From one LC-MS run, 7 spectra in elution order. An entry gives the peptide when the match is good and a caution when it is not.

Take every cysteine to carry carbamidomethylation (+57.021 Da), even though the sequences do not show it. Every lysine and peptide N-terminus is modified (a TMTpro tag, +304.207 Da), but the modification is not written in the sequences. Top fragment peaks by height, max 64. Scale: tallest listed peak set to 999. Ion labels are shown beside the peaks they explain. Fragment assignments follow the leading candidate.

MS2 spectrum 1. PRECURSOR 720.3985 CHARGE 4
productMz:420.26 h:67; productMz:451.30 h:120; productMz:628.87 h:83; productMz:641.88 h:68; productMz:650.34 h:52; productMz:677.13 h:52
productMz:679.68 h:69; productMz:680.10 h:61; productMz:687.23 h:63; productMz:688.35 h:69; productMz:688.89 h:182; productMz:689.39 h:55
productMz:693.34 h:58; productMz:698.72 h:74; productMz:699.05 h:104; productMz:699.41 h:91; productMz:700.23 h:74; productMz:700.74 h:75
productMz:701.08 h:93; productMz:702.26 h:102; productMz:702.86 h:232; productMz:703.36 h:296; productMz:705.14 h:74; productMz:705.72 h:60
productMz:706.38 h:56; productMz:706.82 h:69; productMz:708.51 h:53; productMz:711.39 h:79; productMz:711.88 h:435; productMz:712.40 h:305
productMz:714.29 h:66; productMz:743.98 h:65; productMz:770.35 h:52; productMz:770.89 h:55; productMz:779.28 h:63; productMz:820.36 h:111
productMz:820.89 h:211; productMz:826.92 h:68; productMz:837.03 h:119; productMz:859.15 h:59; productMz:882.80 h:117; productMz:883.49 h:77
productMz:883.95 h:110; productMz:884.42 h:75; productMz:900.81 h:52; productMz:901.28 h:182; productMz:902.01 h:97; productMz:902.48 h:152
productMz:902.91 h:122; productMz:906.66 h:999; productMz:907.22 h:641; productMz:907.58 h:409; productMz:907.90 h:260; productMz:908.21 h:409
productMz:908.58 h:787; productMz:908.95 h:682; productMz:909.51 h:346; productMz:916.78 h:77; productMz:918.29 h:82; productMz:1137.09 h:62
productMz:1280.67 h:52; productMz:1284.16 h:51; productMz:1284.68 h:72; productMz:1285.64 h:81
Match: no confident match

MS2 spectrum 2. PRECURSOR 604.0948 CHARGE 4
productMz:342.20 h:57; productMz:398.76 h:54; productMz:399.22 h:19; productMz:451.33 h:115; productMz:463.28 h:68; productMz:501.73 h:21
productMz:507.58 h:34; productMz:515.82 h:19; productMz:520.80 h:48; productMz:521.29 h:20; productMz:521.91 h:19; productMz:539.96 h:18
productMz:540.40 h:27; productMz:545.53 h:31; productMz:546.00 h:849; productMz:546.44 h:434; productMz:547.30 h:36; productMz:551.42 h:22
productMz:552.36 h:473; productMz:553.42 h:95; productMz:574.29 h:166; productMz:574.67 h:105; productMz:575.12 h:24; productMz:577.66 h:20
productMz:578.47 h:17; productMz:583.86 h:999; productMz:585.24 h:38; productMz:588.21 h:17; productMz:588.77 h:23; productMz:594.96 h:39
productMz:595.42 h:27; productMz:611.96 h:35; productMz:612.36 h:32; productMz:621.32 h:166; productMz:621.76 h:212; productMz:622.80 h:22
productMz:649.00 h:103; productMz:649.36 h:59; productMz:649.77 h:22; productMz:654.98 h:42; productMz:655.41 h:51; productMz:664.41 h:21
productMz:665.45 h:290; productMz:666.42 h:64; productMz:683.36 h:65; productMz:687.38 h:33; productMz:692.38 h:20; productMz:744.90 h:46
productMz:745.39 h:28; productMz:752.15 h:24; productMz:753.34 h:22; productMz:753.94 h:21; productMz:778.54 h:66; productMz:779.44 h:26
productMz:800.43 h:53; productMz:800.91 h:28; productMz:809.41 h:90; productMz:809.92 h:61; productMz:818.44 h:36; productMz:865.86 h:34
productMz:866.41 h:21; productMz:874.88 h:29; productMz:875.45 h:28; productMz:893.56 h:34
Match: unassigned

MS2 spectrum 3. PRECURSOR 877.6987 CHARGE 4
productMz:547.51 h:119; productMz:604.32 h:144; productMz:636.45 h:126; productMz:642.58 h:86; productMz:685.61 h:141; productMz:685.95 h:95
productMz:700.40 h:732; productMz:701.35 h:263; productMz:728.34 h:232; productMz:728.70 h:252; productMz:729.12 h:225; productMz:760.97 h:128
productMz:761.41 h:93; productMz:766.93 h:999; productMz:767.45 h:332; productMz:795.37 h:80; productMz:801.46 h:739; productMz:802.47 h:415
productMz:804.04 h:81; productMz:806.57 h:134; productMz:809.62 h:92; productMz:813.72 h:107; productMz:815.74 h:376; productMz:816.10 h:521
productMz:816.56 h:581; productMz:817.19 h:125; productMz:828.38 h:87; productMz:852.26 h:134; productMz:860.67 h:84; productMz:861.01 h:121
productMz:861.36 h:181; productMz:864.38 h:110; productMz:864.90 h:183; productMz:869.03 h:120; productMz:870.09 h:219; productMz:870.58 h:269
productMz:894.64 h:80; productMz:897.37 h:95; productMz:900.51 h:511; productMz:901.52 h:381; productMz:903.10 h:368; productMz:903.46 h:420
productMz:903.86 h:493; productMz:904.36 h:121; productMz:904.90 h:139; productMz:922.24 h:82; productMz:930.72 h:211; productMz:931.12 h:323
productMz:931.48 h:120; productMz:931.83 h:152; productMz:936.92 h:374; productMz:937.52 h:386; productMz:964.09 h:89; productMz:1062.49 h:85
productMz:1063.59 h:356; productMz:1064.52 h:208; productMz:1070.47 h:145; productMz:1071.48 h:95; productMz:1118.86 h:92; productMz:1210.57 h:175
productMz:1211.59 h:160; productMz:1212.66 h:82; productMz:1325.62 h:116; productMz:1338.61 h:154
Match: unidentified

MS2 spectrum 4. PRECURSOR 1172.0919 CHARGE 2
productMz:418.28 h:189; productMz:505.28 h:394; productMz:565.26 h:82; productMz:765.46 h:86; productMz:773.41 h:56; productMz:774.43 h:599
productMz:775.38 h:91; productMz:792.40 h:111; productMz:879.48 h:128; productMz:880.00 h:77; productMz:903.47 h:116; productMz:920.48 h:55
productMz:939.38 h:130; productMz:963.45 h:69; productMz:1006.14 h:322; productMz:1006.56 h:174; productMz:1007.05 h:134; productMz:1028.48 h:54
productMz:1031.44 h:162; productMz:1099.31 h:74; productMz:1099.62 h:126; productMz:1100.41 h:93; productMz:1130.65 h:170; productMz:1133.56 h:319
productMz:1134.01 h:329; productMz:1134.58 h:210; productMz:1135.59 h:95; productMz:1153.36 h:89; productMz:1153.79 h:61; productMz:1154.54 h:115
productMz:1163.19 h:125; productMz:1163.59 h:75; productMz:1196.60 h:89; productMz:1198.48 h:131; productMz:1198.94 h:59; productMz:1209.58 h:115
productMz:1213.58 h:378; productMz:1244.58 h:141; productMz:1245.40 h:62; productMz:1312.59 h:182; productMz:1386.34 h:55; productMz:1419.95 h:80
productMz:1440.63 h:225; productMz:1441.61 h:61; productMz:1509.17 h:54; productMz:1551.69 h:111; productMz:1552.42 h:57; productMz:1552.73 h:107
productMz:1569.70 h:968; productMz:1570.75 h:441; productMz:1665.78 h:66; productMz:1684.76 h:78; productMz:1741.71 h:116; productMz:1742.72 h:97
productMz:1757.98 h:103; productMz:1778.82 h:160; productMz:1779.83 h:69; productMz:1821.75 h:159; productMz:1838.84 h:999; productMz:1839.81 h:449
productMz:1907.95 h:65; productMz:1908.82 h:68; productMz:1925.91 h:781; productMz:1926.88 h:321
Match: not identified

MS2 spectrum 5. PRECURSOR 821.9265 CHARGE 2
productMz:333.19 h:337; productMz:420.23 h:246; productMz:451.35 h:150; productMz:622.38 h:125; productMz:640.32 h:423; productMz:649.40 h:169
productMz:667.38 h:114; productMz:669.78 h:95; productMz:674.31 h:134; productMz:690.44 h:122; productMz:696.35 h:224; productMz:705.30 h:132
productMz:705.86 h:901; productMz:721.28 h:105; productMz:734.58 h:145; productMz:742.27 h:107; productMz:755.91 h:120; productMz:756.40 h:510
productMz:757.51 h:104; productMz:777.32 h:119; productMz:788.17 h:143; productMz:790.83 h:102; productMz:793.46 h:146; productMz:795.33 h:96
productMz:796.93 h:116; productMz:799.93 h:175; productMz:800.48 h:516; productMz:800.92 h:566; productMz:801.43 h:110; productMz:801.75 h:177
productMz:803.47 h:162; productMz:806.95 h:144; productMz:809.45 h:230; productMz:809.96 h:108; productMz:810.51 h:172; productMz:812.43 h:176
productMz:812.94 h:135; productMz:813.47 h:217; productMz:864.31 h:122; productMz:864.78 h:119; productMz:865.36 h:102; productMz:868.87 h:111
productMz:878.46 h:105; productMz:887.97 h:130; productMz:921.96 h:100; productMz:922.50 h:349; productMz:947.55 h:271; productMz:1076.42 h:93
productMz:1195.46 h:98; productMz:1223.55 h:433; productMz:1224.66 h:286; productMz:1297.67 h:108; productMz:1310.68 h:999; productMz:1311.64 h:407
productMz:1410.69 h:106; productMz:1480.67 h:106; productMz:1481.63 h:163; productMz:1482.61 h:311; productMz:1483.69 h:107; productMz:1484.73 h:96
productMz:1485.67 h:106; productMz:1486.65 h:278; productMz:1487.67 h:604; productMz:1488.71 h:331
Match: unidentified

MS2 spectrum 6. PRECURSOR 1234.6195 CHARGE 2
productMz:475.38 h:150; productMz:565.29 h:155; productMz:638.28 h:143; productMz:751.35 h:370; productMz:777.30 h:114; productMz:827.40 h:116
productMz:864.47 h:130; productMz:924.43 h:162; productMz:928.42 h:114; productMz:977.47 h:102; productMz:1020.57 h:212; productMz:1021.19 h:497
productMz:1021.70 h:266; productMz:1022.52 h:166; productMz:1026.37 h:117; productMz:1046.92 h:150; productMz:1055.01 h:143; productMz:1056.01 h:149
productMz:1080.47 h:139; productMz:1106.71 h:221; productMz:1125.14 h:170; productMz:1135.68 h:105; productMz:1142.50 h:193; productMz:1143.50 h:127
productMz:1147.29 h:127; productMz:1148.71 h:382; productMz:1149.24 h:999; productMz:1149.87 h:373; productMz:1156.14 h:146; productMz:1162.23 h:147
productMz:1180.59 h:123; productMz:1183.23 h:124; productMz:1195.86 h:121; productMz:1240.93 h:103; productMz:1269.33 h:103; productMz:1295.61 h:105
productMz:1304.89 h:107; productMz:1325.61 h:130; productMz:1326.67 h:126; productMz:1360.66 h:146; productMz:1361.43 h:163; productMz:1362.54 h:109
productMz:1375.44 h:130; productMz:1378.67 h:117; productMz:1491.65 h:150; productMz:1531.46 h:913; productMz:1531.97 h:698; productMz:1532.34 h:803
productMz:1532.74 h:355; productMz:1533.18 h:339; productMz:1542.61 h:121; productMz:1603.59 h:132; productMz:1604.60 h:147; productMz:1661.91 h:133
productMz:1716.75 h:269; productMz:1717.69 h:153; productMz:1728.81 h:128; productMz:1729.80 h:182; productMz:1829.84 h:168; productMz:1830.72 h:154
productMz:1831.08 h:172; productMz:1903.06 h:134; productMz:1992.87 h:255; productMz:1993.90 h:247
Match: unknown

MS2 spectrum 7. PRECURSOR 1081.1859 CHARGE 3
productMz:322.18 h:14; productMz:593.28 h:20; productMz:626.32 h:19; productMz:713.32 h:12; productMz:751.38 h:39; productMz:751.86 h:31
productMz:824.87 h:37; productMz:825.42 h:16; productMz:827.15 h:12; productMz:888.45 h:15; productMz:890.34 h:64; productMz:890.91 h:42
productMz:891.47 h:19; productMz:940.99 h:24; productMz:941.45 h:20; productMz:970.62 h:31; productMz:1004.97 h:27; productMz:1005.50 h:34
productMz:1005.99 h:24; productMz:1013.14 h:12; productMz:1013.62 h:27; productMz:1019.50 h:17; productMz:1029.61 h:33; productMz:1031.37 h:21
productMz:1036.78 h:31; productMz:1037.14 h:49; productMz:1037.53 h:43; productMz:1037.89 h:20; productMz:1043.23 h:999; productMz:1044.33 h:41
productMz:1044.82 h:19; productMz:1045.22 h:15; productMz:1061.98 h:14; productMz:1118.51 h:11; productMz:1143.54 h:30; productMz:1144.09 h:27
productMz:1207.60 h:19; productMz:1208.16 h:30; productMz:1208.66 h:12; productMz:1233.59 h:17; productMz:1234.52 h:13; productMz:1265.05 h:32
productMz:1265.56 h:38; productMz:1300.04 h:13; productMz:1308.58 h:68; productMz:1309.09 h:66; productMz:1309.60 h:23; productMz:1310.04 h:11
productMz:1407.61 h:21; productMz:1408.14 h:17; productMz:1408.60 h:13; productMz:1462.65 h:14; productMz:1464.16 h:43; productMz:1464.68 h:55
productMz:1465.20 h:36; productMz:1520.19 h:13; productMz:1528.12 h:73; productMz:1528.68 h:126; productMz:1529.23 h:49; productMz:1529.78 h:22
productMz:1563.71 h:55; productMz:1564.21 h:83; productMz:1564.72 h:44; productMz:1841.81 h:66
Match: no reliable match

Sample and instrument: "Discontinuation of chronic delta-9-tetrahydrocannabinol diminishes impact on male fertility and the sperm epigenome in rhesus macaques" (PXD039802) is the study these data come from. The sample comes from Macaca mulatta. Experimental condition: run type: fraction series; material: seminal fluid; mixed conditions: pre-THC, moderate THC, heavy THC and post-discontinuation samples plus pooled reference. Proteins were digested with trypsin. Spectrometer: Orbitrap Fusion. Low-resolution MS/MS; allow 0.5 m/z on fragment masses.